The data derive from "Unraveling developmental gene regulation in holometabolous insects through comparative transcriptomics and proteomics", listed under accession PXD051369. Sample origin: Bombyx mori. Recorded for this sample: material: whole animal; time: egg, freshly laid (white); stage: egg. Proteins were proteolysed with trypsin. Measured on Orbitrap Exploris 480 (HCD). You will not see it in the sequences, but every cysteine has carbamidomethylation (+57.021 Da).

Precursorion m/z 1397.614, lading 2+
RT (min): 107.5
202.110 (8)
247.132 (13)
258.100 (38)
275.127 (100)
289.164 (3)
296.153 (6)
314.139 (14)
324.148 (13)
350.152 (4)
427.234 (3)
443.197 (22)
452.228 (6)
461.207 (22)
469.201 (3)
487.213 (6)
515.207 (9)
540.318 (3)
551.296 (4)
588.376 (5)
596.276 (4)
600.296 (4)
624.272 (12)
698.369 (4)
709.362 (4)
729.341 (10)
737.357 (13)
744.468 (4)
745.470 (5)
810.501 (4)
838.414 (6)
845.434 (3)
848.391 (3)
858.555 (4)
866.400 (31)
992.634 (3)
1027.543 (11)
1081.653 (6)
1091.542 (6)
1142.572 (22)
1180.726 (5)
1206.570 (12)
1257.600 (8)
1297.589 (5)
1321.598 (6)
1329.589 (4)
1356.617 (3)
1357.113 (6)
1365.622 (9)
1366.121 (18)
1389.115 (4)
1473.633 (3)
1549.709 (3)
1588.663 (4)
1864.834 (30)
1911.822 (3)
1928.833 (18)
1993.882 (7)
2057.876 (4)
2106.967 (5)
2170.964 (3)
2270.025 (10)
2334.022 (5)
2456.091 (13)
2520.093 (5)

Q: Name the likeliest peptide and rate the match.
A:
  HHWYLEPSMYES(+27.99)DVM(+15.99)FFVYNR (0.90)

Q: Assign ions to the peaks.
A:
  289.16 y2
  452.23 y3
  551.30 y4
  698.37 y5
  845.43 y6
  1091.54 y8
  1206.57 y9
  1321.60 y10
  1928.83 y15
  2057.88 y16
  2170.96 y17
  2334.02 y18
  2520.09 y19
  275.13 b2
  461.21 b3
  624.27 b4
  737.36 b5
  866.40 b6
  1473.63 b11
  1588.66 b12
  1027.54 y8-64
  1142.57 y9-64
  1257.60 y10-64
  1549.71 y12-64
  1864.83 y15-64
  1911.82 y15-17
  1993.88 y16-64
  2106.97 y17-64
  2270.03 y18-64
  443.20 b3-18
  848.39 b6-18
  247.13 a2
  596.28 a4
  709.36 a5
  1365.62 parent-64(2+)
  1389.12 parent-17(2+)
  296.15 internal HW-28
  314.14 internal EPS
  324.15 internal HW
  350.15 internal WY
  487.21 internal HWY
  600.30 internal HWYL
  1366.12 parent-64(2+) isotope

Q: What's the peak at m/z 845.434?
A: The peak at m/z 845.434 is y6: the last 6 residues (FFVYNR), charge 1+.